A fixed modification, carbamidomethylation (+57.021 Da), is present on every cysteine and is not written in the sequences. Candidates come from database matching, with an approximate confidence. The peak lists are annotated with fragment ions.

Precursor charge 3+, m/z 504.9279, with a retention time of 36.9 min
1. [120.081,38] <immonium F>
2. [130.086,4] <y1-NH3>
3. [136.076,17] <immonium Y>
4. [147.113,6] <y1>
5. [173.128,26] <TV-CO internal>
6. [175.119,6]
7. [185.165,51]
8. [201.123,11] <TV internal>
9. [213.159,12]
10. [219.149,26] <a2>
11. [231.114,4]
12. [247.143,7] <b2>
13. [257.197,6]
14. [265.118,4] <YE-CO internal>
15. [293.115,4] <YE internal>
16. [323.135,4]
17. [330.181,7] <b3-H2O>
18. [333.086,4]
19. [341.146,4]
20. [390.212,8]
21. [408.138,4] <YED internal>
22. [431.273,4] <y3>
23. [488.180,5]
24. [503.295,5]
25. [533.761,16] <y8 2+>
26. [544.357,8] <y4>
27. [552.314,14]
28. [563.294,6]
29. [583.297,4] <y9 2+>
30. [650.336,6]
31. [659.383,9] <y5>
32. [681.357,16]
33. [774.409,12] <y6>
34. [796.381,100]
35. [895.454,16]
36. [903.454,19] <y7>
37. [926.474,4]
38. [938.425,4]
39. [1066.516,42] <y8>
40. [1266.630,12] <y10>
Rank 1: VFTVYEDDLQRK
Posterior probability: 99%
Calculated mass: 1511.7620 Da; Precursor mass error: -0.1 ppm; Intensity explained: 51%; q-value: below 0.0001; Source protein: S-adenosyl-L-methionine-dependent methyltransferase (SMACR_09972, A0A8S8ZF70); Protein's organism: Sordaria macrospora; Residues the ladder does not order: V1-F2, Q10-R11

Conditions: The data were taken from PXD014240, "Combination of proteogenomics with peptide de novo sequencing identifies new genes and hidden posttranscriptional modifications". Organism(s): Sordaria macrospora. Experimental condition: strain: R19027 (wild type); genotype: wild type; genome: PRJNA391581; material: mycelium; time: 7 days; medium: BMM liquid medium; method: trypsin digestion, pH 8. Digest: trypsin.